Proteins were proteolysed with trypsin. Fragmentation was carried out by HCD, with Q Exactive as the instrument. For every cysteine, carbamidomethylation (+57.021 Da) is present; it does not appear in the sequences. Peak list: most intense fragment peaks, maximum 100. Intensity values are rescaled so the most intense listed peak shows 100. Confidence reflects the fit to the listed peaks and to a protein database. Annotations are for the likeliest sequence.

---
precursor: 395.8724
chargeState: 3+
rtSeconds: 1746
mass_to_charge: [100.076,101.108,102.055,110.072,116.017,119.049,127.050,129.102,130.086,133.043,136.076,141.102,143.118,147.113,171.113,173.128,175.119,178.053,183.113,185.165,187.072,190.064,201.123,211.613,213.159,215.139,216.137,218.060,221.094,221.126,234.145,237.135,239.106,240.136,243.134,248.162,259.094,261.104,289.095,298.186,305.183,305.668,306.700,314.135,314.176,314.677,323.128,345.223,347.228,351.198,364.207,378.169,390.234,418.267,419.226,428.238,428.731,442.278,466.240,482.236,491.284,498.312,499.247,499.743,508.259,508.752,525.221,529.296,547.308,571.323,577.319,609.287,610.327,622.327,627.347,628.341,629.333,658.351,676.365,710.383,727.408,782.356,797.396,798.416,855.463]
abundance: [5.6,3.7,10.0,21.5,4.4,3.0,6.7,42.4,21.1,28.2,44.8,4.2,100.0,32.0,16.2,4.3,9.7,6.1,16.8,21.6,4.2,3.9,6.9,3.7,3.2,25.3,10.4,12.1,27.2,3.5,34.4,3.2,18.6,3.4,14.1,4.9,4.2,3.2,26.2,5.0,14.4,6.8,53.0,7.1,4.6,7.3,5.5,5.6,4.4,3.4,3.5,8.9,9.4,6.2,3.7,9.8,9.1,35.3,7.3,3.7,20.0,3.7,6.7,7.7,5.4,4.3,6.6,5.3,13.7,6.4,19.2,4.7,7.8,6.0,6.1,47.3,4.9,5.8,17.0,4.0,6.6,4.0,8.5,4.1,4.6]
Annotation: {"a2": 143.118, "y6": 628.341, "y1-18": 129.102, "y2": 234.145, "y1": 147.113, "C(cam) immonium": 133.043, "internal CGA": 289.095, "H immonium": 110.072, "y1-17": 130.086, "y5": 491.284, "b2": 171.113, "y2-18": 216.137, "y9(2+)": 428.238, "y4": 390.234, "y6-18": 610.327, "y10-17(2+)": 499.743, "y6(2+)": 314.677, "y6-18(2+)": 305.668, "y10-18(2+)": 499.247, "y7": 727.408, "y10(2+)": 508.259, "y9": 855.463, "y7-17": 710.383, "y9-18(2+)": 419.226, "K immonium": 101.108, "y7(2+)": 364.207, "y5-18(2+)": 237.135}
Putative peptide: GLCGAVHTGVSK
Est. probability: 99%
Modifications: only the fixed ones; Formula: C49H84N16O16S; Calculated mass: 1184.5972 Da; Matched intensity: 46%; Backbone bonds with an ion: 8 of 11